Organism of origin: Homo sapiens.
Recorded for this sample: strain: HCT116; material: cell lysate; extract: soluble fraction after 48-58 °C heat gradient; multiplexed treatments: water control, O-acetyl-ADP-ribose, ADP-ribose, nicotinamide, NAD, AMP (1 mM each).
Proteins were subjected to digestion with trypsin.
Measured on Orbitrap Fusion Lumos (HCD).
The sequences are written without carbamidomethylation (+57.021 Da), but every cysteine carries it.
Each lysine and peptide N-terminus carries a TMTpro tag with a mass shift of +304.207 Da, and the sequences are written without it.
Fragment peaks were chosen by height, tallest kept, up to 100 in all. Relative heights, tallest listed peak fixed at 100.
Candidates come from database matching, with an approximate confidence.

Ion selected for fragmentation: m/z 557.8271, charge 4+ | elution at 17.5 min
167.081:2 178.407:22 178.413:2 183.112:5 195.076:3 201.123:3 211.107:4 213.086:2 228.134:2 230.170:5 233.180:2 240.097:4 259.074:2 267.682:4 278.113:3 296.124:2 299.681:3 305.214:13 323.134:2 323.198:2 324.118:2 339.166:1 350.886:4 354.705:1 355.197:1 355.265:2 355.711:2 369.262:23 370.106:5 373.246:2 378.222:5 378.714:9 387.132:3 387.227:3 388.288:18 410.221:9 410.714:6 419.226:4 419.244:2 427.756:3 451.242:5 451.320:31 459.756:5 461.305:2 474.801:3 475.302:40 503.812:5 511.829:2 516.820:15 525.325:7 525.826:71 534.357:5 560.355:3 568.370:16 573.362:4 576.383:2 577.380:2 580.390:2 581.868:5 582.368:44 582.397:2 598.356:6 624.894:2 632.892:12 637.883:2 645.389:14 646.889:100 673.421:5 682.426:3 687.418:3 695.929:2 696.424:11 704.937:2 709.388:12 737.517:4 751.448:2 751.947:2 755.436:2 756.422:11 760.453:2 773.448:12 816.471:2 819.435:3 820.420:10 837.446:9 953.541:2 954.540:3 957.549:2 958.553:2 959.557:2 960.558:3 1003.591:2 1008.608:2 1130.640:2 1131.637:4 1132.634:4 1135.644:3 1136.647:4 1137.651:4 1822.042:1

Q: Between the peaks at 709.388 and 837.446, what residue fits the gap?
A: The residue matching the gap of 128.058 is glutamine (Q), residue mass 128.059.

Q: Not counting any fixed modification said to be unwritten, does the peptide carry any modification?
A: Yes, this peptide carries ammonia loss on Q9 and oxidation on M10.

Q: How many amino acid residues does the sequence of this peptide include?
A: Length: 11 residues.

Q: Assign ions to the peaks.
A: y1 +K 451.320, y2 +M(+15.99) 598.356, y2(2+) 299.681, y3 +Q(-17.03) 709.388, y3(2+) 355.197, y4 +Q 837.446, y4(2+) 419.226, b1 +K 737.517, b1(2+) 369.262, b3(2+) +PD 475.302, b4(2+) +T 525.826, b5(2+) +I 582.368, b6(2+) +E 646.889, b7(2+) +V 696.424, b8(2+) +Q 760.453, y2-CH4SO 534.357, y2-CH4SO(2+) 267.682, y3-CH4SO 645.389, y3-CH4SO(2+) 323.198, y4-CH4SO 773.448, y4-H2O 819.435, y4-NH3 820.420, y4-CH4SO(2+) 387.227, y4-NH3(2+) 410.714, b4-H2O(2+) 516.820, b5-H2O(2+) 573.362, b6-H2O(2+) 637.883, b7-H2O(2+) 687.418, b8-H2O(2+) 751.448, b8-NH3(2+) 751.947, internal PD 213.086, internal VQ 228.134, internal QQ(-17.03) 240.097, internal Q(-17.03)M(+15.99) 259.074, internal VQQ(-17.03) 339.166, internal QQ(-17.03)M(+15.99) 387.132, tag ion 305.214

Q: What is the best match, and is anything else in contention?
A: KPDTIEVQQ(-17.03)M(+15.99)K, fairly high, 85%

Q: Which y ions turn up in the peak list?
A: y1, y2, y3 and y4.